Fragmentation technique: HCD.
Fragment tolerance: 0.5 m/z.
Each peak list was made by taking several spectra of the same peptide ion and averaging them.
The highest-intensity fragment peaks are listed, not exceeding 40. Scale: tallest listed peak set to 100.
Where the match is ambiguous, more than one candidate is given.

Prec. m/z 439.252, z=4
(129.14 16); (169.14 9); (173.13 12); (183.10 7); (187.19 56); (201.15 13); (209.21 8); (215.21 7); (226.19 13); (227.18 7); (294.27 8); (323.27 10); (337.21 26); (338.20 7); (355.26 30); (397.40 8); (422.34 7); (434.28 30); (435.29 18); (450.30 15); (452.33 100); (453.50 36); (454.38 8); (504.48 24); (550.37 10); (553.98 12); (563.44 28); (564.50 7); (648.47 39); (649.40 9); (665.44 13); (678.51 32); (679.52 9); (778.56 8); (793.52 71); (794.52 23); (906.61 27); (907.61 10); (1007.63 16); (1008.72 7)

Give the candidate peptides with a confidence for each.
KPEPPVVTLDDLFRK
Confidence: near certain

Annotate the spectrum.
450.30 y3
563.44 y4
678.51 y5
793.52 y6
397.40 y6²⁺
906.61 y7
1007.63 y8
504.48 y8²⁺
553.98 y9²⁺
226.19 b2
355.26 b3
452.33 b4
648.47 b6
129.14 y1-H2O
209.21 b2-NH3
434.28 b4-H2O
453.50 b4 iso1
564.50 y4 iso1
649.40 b6 iso1
679.52 y5 iso1
794.52 y6 iso1
907.61 y7 iso1
1008.72 y8 iso1

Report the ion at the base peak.
At m/z 452.33: b4, corresponding to the first 4 residues (KPEP), charge 1+.

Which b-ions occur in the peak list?
b2, b3, b4 and b6.